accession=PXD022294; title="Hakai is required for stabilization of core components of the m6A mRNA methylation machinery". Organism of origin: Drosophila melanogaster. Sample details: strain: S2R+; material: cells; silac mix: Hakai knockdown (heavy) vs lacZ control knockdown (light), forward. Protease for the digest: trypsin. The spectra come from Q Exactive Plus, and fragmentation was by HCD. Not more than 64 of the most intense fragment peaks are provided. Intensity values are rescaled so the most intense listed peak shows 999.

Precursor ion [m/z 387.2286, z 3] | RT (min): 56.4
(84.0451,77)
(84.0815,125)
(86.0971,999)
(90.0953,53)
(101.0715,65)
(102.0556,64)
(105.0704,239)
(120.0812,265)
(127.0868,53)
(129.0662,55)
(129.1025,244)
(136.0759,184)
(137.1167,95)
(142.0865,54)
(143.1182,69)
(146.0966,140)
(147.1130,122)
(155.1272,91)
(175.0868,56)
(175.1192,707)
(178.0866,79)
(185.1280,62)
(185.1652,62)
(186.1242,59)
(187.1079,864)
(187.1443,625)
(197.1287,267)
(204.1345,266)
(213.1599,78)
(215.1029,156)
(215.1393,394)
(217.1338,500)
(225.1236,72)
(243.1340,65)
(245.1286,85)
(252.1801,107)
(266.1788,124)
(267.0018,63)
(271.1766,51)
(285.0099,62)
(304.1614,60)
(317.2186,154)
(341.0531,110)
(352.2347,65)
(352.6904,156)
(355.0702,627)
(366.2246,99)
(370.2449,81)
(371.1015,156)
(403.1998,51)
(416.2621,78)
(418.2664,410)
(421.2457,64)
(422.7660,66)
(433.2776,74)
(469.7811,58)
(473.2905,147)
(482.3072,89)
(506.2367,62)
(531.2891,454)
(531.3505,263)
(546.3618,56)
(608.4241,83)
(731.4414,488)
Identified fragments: 86.0971 -> imm. L/I | 187.1079 -> a(2) | 731.4414 -> y(7) | 129.1025 -> y(1)-H2O | 215.1029 -> b(2) | 473.2905 -> y(9)²⁺ | 84.0815 -> imm. K-NH3 | 147.1130 -> y(1) | 366.2246 -> y(7)²⁺ | 84.0451 -> imm. Q-NH3 | 433.2776 -> y(4) | 422.7660 -> y(8)²⁺ | 101.0715 -> imm. Q | 546.3618 -> y(5)
Putative peptide: DVTIGQLTGKK (very likely, 85%) / DVTIGQLTKGK (long shot, 10%)
The peaks leave doubt about the order of one residue pair.
PTMs: none
Calculated mass: 1158.6608 Da
Mass error: +2.7 ppm
Share of listed intensity explained: 30%
Protein's organism: Drosophila melanogaster
Neutral mass: 1158.664 Da
Residues the ladder does not order: D1-V2, G5-Q6, T8-K10